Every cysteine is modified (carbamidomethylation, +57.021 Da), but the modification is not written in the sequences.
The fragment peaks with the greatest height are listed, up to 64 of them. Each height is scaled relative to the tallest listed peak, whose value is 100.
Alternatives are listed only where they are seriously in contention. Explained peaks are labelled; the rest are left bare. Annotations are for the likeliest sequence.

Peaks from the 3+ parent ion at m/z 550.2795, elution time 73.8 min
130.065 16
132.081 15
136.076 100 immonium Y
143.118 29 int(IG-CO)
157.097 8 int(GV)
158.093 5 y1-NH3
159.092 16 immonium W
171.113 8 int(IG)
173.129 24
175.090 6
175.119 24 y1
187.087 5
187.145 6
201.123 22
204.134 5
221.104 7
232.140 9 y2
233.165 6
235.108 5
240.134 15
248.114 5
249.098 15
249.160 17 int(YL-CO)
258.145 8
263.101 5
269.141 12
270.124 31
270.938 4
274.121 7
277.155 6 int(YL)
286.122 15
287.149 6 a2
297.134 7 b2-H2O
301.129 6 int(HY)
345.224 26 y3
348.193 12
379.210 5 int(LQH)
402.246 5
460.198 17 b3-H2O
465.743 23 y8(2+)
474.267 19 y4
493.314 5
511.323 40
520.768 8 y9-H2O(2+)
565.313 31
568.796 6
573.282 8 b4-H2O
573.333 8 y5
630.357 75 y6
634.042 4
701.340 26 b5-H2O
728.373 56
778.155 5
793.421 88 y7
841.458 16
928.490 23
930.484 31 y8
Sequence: QWYLQHYGVEIGR
Probability correct: 99%
Modified residues: none
Formula: C77H109N21O20
Monoisotopic mass: 1647.8158 Da
Error: +0.5 ppm
Matched intensity: 57%
Cleavages seen: 8 of 12
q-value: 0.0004

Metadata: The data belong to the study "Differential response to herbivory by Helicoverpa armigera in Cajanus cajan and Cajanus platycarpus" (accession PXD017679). Derived from Cajanus cajan. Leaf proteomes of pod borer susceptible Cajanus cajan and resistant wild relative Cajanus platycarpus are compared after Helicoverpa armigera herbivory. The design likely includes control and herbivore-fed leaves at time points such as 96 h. Leaf protein extraction, FASP digestion with trypsin, C18 stage-tip cleanup, LC-MS/MS on Q Exactive HF. Enzyme used for proteolysis: trypsin. Mass spectrometer used: Q Exactive HF.